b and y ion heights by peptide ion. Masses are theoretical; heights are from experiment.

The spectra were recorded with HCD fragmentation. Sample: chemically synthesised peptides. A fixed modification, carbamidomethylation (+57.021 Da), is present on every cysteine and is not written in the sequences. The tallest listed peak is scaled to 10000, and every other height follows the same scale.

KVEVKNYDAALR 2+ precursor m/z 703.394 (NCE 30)
#1 175.119/2400 y1
#2 228.171/1700 b2
#3 288.203/400 y2
#4 357.213/3201 b3
#5 359.240/300 y3
#6 430.277/6201 y4
#7 456.282/2800 b4
#8 475.756/1801 y8^2+
#9 525.291/1300 y9^2+
#10 545.304/1700 y5
#11 584.377/2200 b5
#12 589.812/4199 y10^2+
#13 639.346/5400 y11^2+
#14 698.420/300 b6
#15 708.367/3401 y6
#16 822.410/10000 y7
#17 861.483/400 b7
#18 950.505/9502 y8
#19 976.510/1899 b8
#20 1047.547/200 b9
#21 1049.574/5698 y9
#22 1118.584/200 b10
#23 1178.616/6099 y10
#24 1231.668/500 b11
#25 1277.685/1600 y11

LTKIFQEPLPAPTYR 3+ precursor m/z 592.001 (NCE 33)
#1 175.119/300 y1
#2 215.139/400 b2
#3 268.645/900 y4^2+
#4 343.234/200 b3
#5 352.690/1500 y6^2+
#6 430.747/200 b7^2+
#7 439.230/200 y3
#8 456.318/400 b4
#9 479.274/500 b8^2+
#10 536.283/3401 y4
#11 603.386/200 b5
#12 607.320/900 y5
#13 704.373/10000 y6
#14 731.445/300 b6
#15 817.457/300 y7
#16 860.488/1300 b7
#17 914.509/800 y8
#18 957.540/200 b8
#19 1070.625/400 b9

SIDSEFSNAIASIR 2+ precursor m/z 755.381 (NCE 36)
#1 175.119/3201 y1
#2 201.123/5498 b2
#3 288.203/800 y2
#4 316.150/3000 b3
#5 375.235/2300 y3
#6 403.182/600 b4
#7 446.272/4900 y4
#8 532.225/300 b5
#9 559.356/3000 y5
#10 630.393/2800 y6
#11 744.436/3501 y7
#12 831.468/9502 y8
#13 951.405/200 b9
#14 978.537/10000 y9
#15 1107.579/2400 y10
#16 1194.611/3799 y11
#17 1309.638/6401 y12

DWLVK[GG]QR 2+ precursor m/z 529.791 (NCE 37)
#1 175.119/3501 y1
#2 302.114/7598 b2
#3 303.178/1700 y2
#4 415.198/900 b3
#5 545.315/6602 y3
#6 644.384/8999 y4
#7 757.468/10000 y5

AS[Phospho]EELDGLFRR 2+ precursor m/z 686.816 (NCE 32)
#1 175.119/2500 y1
#2 324.701/10000 y5^2+
#3 382.214/300 y6^2+
#4 438.756/1801 y7^2+
#5 478.288/200 y3
#6 503.277/2500 y8^2+
#7 567.799/800 y9^2+
#8 648.394/4800 y5
#9 763.421/500 y6
#10 876.505/200 y7

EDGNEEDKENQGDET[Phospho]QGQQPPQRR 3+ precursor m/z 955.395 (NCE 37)
#1 175.119/5601 y1
#2 245.077/1200 b2
#3 278.669/1899 y4^2+
#4 327.196/10000 y5^2+
#5 391.225/1600 y6^2+
#6 416.141/2100 b4
#7 483.765/4299 y8^2+
#8 545.184/1500 b5
#9 547.794/6201 y9^2+
#10 653.384/3601 y5
#11 674.226/1100 b6
#12 1038.466/2100 y17^2+

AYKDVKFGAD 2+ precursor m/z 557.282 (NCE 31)
#1 134.045/778 y1
#2 205.082/6445 y2
#3 235.108/1222 b2
#4 409.172/1777 y4
#5 440.232/9556 y8^2+
#6 455.245/1000 b8^2+
#7 478.230/1222 b4
#8 521.764/4888 y9^2+
#9 537.267/5000 y5
#10 577.298/1555 b5
#11 636.335/3999 y6
#12 751.362/10000 y7
#13 879.457/6113 y8
#14 909.483/2222 b8

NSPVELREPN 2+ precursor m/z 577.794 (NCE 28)
#1 202.082/1000 b2
#2 230.114/500 y2
#3 299.135/200 b3
#4 398.203/100 b4
#5 477.256/10000 y8^2+
#6 511.767/200 b9^2+
#7 515.257/500 y4
#8 520.772/700 y9^2+
#9 628.341/800 y5
#10 757.384/1500 y6
#11 856.452/500 y7
#12 925.474/200 b8
#13 953.505/1801 y8

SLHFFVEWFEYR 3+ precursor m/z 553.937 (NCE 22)
#1 175.119/400 y1
#2 307.650/2900 y4^2+
#3 316.663/200 b5^2+
#4 338.182/2600 y2
#5 366.197/600 b6^2+
#6 400.690/4299 y5^2+
#7 430.719/1600 b7^2+
#8 465.211/400 y6^2+
#9 467.225/6099 y3
#10 485.251/600 b4
#11 514.745/500 y7^2+
#12 523.758/2000 b8^2+
#13 597.293/700 b9^2+
#14 614.293/10000 y4
#15 632.319/2300 b5
#16 661.814/100 y9^2+
#17 731.388/3501 b6
#18 743.346/200 b11^2+
#19 800.373/6201 y5
#20 860.430/7300 b7
#21 929.415/1700 y6
#22 1046.509/2000 b8

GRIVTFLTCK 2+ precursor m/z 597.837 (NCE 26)
#1 147.113/4199 y1
#2 214.130/1300 b2
#3 307.143/10000 y2
#4 327.214/500 b3
#5 394.245/1000 b7^2+
#6 408.191/7100 y3
#7 426.282/1600 b4
#8 444.769/1400 b8^2+
#9 521.275/1801 y4
#10 527.330/1500 b5
#11 569.326/500 y9^2+
#12 668.344/1100 y5
#13 674.398/3799 b6
#14 769.391/2400 y6
#15 787.482/9399 b7
#16 868.460/1200 y7
#17 888.530/9399 b8
#18 981.544/1700 y8
#19 1048.561/4900 b9

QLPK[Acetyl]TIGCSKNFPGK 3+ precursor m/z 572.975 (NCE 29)
#1 147.113/811 y1
#2 204.134/405 y2
#3 242.150/946 b2
#4 301.187/2836 y3
#5 389.216/135 y7^2+
#6 448.255/405 y4
#7 497.742/1216 y9^2+
#8 554.284/675 y10^2+
#9 562.298/540 y5
#10 604.808/1621 y11^2+
#11 689.861/946 y12^2+
#12 738.387/10000 y13^2+
#13 777.425/811 y7
#14 937.456/135 y8
#15 994.477/1351 y9
#16 1107.562/405 y10
#17 1208.609/540 y11